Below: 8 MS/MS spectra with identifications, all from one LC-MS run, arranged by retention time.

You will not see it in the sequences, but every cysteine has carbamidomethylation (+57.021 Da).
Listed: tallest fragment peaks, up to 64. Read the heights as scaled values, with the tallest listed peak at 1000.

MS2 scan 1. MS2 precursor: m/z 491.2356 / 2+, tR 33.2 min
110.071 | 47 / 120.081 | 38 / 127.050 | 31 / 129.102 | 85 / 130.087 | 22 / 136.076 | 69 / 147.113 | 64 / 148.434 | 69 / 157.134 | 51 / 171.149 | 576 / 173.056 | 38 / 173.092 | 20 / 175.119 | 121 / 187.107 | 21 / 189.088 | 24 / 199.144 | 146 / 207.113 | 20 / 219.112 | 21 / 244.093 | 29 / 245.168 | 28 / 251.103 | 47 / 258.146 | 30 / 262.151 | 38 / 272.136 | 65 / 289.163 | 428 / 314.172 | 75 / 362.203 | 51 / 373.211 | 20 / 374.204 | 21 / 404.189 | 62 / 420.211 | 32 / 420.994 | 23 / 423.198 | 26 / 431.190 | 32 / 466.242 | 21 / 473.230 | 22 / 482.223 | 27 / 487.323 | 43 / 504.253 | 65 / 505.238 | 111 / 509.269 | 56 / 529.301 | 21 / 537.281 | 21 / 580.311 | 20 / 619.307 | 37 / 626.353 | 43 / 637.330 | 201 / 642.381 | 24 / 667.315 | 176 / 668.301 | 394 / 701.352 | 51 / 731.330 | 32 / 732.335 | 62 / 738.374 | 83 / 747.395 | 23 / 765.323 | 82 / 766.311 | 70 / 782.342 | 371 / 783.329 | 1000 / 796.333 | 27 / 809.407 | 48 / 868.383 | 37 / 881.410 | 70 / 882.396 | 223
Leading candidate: GDATGAFSQK, 90%
Modifications: none
Calculated monoisotopic mass: 980.4563 Da
Share of listed intensity explained: 13%
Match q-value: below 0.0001
Protein match: aralkylamine N-acetyltransferase (g.12878, A0A1B6FHD1)
Annotated peaks: [(120.081, "immonium F"), (129.102, "y1-H2O"), (130.087, "y1-NH3"), (147.113, "y1"), (173.056, "b2"), (244.093, "b3"), (258.146, "y2-NH3"), (362.203, "y3"), (509.269, "y4"), (580.311, "y5"), (637.330, "y6"), (738.374, "y7"), (809.407, "y8")]

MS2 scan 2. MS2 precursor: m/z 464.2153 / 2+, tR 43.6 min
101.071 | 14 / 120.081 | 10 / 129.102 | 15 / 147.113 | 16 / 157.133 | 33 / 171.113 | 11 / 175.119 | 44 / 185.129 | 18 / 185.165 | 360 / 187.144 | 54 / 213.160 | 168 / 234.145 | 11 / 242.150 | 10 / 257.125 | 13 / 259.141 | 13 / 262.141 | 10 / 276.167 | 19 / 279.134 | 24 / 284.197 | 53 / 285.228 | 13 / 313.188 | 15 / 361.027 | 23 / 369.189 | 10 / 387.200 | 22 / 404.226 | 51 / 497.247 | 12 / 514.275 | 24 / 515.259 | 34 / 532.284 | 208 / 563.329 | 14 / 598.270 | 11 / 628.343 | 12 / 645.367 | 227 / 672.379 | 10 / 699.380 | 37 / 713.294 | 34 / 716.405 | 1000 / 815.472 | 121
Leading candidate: TLDGCFSK, 90%
Modifications: only the fixed ones
Calculated monoisotopic mass: 926.4168 Da
Share of listed intensity explained: 5%
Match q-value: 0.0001
Protein match: Cilia-and flagella-associated protein 96 (g.48481, A0A1B6FZX7)
Annotated peaks: [(120.081, "immonium F"), (129.102, "y1-H2O"), (147.113, "y1"), (187.144, "a2"), (234.145, "y2"), (598.270, "y5"), (713.294, "y6")]
Apparently also in the isolation window: LVALQQTR, 2+, precursor 464.78. Ions: y1 175.119, b2 213.160, y2 276.167, b3 284.197, y3 404.226, y4 532.284, y5 645.367, y6 716.405, y7 815.472

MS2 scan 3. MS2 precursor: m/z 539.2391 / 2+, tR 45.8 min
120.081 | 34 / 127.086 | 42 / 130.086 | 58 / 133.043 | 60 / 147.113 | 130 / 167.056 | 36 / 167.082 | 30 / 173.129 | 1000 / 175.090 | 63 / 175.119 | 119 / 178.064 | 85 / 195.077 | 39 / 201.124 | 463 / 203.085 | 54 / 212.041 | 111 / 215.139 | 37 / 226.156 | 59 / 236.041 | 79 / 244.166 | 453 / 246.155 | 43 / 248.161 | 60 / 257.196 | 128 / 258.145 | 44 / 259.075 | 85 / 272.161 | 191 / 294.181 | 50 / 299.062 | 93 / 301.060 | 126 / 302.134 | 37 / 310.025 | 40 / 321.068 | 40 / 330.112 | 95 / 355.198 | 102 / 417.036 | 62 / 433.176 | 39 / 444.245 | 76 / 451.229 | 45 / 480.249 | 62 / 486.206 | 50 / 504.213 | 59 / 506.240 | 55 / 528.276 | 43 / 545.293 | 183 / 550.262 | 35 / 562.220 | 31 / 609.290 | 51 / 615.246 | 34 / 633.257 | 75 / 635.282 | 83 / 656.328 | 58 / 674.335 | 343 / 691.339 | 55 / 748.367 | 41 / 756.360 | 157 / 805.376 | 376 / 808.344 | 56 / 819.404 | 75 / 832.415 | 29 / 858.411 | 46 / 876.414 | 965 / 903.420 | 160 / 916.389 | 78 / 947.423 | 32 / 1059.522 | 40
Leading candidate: [Gln->pyro-Glu]-QM[Oxidation]ALECAQK, 90%
Modifications: cyclisation to pyroglutamate on the N-terminus and oxidation on M2
Calculated monoisotopic mass: 1076.4631 Da
Share of listed intensity explained: 10%
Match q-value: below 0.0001
Annotated peaks: [(130.086, "y1-NH3"), (133.043, "immonium C(cam)"), (147.113, "y1"), (195.077, "b2-CH4SO"), (258.145, "y2-NH3"), (259.075, "b2"), (330.112, "b3"), (506.240, "y4"), (635.282, "y5"), (748.367, "y6"), (819.404, "y7")]
Apparently also in the isolation window: SLAMETAEPK, 2+, precursor 538.77. Ions: b2 201.124, y2 244.166, b3 272.161, y4 444.245, y5 545.293, y6 674.335, y7 805.376, y8 876.414

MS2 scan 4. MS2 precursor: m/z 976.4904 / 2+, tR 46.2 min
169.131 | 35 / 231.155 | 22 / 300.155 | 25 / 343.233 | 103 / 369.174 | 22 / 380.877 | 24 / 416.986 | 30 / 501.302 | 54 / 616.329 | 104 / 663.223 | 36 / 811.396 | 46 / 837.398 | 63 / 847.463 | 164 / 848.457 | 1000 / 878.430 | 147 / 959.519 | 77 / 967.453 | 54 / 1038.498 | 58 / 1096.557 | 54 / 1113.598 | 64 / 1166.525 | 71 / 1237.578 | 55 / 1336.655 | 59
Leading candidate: IADTVDSHQAQAVDGTPVK, 99%
Modifications: none
Calculated monoisotopic mass: 1950.9647 Da
Share of listed intensity explained: 30%
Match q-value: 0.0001
Protein match: Hemocyanin/hexamerin middle domain-containing protein (g.21749, A0A1B6FNL6)
Annotated peaks: [(300.155, "b3"), (343.233, "y3"), (501.302, "y5"), (616.329, "y6"), (967.453, "b9"), (1038.498, "b10"), (1096.557, "y11-NH3"), (1113.598, "y11"), (1166.525, "b11"), (1237.578, "b12"), (1336.655, "b13")]

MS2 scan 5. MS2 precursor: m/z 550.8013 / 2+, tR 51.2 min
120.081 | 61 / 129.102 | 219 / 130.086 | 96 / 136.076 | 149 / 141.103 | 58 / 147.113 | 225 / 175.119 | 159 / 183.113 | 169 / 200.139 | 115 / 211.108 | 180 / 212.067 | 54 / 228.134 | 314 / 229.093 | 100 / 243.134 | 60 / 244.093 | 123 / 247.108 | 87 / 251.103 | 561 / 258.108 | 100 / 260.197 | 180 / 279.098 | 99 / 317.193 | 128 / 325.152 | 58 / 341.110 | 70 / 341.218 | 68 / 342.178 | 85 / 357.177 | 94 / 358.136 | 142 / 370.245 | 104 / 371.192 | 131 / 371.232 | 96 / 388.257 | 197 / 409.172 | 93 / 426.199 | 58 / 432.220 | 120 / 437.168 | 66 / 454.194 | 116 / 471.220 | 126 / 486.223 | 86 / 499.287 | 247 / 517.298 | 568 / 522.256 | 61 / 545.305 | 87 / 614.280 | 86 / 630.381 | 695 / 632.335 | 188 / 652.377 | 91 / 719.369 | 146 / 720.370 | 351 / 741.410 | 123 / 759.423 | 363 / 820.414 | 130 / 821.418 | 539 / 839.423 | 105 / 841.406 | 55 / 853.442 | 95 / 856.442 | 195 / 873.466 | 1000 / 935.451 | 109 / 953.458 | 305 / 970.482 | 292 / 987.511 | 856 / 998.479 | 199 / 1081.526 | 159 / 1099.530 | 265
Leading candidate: INNEIEQLK, 99%
Modifications: none
Calculated monoisotopic mass: 1099.5873 Da
Share of listed intensity explained: 60%
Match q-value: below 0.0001
Annotated peaks: [(129.102, "y1-H2O"), (130.086, "y1-NH3"), (147.113, "y1"), (200.139, "a2"), (211.108, "b2-NH3"), (228.134, "b2"), (229.093, "internal NN"), (243.134, "internal EI"), (244.093, "internal NE"), (258.108, "internal EQ"), (260.197, "y2"), (325.152, "b3-NH3"), (342.178, "b3"), (357.177, "internal NEI"), (358.136, "internal NNE"), (370.245, "y3-H2O"), (371.192, "internal IEQ"), (371.232, "y3-NH3"), (388.257, "y3"), (454.194, "b4-NH3"), (471.220, "b4"), (486.223, "internal NEIE"), (499.287, "y4-H2O"), (517.298, "y4"), (630.381, "y5"), (741.410, "y6-H2O"), (759.423, "y6"), (841.406, "b7"), (856.442, "y7-NH3"), (873.466, "y7"), (970.482, "y8-NH3"), (987.511, "y8")]

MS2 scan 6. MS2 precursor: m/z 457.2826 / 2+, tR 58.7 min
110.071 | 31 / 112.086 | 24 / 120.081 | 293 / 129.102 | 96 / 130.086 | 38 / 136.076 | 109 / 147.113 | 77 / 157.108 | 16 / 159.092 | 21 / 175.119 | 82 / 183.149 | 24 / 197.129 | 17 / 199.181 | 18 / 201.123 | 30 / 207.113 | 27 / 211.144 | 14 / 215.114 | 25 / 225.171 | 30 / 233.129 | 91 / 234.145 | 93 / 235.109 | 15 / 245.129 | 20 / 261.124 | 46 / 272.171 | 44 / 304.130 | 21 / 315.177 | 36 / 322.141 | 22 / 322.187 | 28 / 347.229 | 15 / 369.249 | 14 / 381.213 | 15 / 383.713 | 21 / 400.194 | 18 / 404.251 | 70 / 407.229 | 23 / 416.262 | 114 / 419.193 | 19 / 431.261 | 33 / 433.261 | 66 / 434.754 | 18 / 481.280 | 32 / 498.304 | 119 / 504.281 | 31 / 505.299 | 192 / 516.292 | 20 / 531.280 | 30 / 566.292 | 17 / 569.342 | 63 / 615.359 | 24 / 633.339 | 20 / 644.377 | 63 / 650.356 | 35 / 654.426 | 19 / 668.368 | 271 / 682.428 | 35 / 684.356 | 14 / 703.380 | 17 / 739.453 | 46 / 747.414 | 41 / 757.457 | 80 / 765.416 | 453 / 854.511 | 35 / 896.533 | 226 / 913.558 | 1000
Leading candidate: RILDALGR, 90%
Modifications: none
Calculated monoisotopic mass: 912.5505 Da
Share of listed intensity explained: 37%
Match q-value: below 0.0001
Protein match: Uncharacterized protein (g.18463, A0A1B6FHW4)
Annotated peaks: [(112.086, "immonium R-NH3"), (157.108, "y1-H2O"), (175.119, "y1"), (215.114, "y2-NH3"), (416.262, "y4"), (481.280, "b4-NH3"), (498.304, "b4"), (569.342, "b5"), (644.377, "y6"), (654.426, "a6"), (682.428, "b6"), (739.453, "b7"), (757.457, "y7"), (913.558, "p")]

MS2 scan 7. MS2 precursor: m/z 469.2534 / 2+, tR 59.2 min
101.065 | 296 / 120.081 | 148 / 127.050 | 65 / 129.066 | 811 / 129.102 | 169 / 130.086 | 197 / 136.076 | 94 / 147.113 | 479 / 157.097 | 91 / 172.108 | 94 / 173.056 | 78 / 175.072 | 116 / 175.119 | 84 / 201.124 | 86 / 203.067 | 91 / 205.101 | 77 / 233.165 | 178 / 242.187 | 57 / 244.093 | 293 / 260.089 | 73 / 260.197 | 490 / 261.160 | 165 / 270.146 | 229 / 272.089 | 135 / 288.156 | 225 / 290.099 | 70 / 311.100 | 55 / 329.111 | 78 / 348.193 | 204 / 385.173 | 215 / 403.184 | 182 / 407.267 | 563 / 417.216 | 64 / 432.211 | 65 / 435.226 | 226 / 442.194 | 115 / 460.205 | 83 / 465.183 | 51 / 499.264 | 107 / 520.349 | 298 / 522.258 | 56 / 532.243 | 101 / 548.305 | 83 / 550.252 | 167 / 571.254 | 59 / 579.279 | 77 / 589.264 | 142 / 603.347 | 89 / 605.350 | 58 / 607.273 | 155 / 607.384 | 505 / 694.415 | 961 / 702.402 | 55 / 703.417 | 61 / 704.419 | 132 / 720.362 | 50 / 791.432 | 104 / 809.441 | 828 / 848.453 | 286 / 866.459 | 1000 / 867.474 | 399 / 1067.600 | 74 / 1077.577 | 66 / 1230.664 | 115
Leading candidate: AGDSSLFIK, 99%
Modifications: none
Calculated monoisotopic mass: 936.4916 Da
Share of listed intensity explained: 72%
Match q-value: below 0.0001
Protein match: Fructose-bisphosphate aldolase (g.16778, A0A1B6GBI6)
Annotated peaks: [(120.081, "immonium F"), (129.066, "b2"), (129.102, "y1-H2O"), (130.086, "y1-NH3"), (147.113, "y1"), (173.056, "internal GD"), (175.072, "internal SS"), (201.124, "internal SL"), (203.067, "internal DS"), (233.165, "internal LF-CO"), (242.187, "y2-H2O"), (244.093, "b3"), (260.089, "internal GDS"), (260.197, "y2"), (261.160, "internal LF"), (270.146, "internal SSL-H2O"), (272.089, "internal DSS-H2O"), (288.156, "internal SSL"), (290.099, "internal DSS"), (348.193, "internal SLF"), (403.184, "internal DSSL"), (407.267, "y3"), (435.226, "internal SSLF"), (520.349, "y4"), (607.384, "y5"), (694.415, "y6"), (791.432, "y7-H2O"), (809.441, "y7"), (848.453, "y8-H2O"), (866.459, "y8")]

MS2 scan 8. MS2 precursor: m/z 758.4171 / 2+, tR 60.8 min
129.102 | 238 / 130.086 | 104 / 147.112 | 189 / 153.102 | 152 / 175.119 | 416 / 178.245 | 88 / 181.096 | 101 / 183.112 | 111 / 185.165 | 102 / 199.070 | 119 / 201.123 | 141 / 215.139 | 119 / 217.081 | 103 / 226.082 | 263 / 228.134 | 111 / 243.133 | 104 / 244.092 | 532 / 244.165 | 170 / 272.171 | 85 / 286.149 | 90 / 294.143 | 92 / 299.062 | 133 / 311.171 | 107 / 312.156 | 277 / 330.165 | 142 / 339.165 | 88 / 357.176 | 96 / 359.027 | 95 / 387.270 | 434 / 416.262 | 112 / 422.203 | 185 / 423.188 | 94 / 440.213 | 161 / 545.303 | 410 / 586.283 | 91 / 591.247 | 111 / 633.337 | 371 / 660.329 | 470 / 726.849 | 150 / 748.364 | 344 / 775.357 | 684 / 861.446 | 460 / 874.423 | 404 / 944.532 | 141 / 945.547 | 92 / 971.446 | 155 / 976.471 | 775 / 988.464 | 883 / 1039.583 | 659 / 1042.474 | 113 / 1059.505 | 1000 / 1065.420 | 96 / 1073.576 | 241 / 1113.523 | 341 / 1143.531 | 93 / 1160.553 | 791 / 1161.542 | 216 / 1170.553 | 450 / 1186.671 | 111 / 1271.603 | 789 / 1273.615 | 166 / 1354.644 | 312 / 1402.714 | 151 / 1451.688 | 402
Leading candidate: ISELEVEKNDLVK, 90%
Modifications: none
Calculated monoisotopic mass: 1514.8192 Da
Share of listed intensity explained: 10%
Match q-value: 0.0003
Protein match: Uncharacterized protein (g.28730, A0A1B6GV49)
Annotated peaks: [(129.102, "y1-H2O"), (130.086, "y1-NH3"), (147.112, "y1"), (183.112, "b2-H2O"), (201.123, "b2"), (312.156, "b3-H2O"), (330.165, "b3"), (944.532, "y8"), (1073.576, "y9"), (1186.671, "y10")]

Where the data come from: Spermatostyles microdissected from seminal vesicles, sperm removed, solubilised in Laemmli buffer, separated by SDS-PAGE into 4 slices, in-gel trypsin digestion; nanoLC C18 90 min gradient on Orbitrap Fusion Lumos, data-dependent top-20 CID MS/MS. Sample details: organism: Cuerna striata; material: spermatostyles (pooled from several males); extract: SDS-PAGE gel slice, in-gel tryptic digest; fraction: gel slice 2. The enzyme used for digestion was trypsin. Measurements were performed with Orbitrap Fusion Lumos as the instrument.